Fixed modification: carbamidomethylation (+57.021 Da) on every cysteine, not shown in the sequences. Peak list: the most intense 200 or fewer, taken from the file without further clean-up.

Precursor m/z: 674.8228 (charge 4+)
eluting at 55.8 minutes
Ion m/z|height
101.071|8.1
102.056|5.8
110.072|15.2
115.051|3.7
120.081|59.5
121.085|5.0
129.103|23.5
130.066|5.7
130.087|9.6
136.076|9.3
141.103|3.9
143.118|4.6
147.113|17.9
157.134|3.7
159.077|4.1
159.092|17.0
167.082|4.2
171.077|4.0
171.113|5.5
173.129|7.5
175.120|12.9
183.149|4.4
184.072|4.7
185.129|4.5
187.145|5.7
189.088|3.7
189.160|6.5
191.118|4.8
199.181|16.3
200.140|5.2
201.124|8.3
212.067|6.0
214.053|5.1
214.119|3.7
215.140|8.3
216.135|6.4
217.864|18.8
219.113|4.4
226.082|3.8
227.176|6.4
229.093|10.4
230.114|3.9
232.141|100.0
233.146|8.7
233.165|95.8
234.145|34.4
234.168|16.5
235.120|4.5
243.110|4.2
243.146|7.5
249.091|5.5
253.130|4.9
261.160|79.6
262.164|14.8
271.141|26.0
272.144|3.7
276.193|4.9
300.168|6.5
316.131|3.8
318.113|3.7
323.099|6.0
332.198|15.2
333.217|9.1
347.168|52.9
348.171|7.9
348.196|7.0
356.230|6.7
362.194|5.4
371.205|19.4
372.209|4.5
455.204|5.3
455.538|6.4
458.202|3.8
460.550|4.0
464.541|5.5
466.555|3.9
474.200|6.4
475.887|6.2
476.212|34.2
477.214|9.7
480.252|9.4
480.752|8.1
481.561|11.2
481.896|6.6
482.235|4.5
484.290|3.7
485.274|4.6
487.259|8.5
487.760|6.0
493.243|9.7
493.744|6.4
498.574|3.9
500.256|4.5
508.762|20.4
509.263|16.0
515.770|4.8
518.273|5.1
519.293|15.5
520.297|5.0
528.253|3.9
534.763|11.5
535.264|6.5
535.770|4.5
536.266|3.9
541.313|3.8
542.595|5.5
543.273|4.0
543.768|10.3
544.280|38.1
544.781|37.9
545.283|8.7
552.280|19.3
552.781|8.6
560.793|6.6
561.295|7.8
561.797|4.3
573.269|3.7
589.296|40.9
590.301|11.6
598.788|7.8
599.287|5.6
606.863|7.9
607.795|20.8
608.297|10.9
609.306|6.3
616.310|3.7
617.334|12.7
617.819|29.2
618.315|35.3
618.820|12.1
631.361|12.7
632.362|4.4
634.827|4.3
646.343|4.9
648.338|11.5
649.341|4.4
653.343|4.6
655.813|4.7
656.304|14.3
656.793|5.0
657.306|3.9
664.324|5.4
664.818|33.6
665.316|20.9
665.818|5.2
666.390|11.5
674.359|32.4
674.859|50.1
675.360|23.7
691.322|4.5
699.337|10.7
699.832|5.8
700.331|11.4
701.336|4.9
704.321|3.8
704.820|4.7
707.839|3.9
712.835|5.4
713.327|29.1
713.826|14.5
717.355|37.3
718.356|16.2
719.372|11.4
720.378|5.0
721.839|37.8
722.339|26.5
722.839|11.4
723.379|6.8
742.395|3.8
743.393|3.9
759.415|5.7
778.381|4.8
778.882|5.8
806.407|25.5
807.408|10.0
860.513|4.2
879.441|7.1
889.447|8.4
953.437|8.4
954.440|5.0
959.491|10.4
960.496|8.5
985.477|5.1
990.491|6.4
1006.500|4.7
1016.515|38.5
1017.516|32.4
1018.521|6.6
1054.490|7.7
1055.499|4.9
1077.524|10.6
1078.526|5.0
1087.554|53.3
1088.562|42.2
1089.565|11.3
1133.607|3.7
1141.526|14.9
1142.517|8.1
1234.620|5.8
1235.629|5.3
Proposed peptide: IK[+114.0429]ETHFDTQNNISTM[+15.9949]SAEWVSK
Confidence in the match: 99%
Other contenders: none close
Mods: a diglycine remnant of ubiquitin on K2 and oxidation on M15
Formula: C115H178N32O41S
Precursor mass error: +2.7 ppm
Intensity explained: 31%
Protein match: ATP-dependent DNA/RNA helicase DHX36 (DHX36, Q9H2U1)
Organism: Homo sapiens
Measured neutral mass: 2695.262 Da
Order not shown by the fragments: I1-K2, F6-D7
Ion assignments:
101.071: imm(Q)
102.056: imm(E)
110.072: imm(H)
120.081: imm(F)
121.085: imm(F) 13C
129.103: y1-H2O+
130.087: y1-NH3+
147.113: y1+
159.092: imm(W)
216.135: y2-H2O+
234.145: y2+
333.217: y3+
356.230: b2+
362.194: b5++
458.202: int(TQNN)
474.200: int(SAEW)
481.561: b11+++
481.896: b11+++ 13C
482.235: b11+++ 13C2
485.274: b3+
493.243: b7++
493.744: b7++ 13C
519.293: y4+
520.297: y4+ 13C
534.763: b8-H2O++
535.264: b8-H2O++ 13C
535.770: b8-H2O++ 13C2
536.266: b8-H2O++ 13C3
543.768: b8++
598.788: b9-H2O++
599.287: b9-H2O++ 13C
607.795: b9++
608.297: b9++ 13C
648.338: y5+
649.341: y5+ 13C
655.813: b10-H2O++
656.304: b10-NH3++
664.818: b10++
665.316: b10++ 13C
665.818: b10++ 13C2
704.321: y18+++
712.835: b11-H2O++
713.327: b11-NH3++
713.826: b11-NH3++ 13C
719.372: y6+
720.378: y6+ 13C
721.839: b11++
722.339: b11++ 13C
722.839: b11++ 13C2
723.379: b5+
778.381: b12++
778.882: b12++ 13C
806.407: y7+
807.408: y7+ 13C
889.447: y8-CH4SO+
953.437: y8+
954.440: y8+ 13C
985.477: b7+
990.491: y9-CH4SO+
1054.490: y9+
1055.499: y9+ 13C
1077.524: y10-CH4SO+
1078.526: y10-CH4SO+ 13C
1141.526: y10+

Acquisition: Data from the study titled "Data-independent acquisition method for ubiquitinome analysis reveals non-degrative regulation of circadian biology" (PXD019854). Biological source: Homo sapiens. Sample conditions: strain: U2OS; material: cells; treatment: MG132 (proteasome inhibitor); dose: 10 µM; time: 4 h; medium: DMEM with 10% fetal bovine serum; extract: diGly (K-ε-GG) antibody enrichment; fraction: pool P2. The proteins underwent trypsin digestion. Measured on Q Exactive (HCD).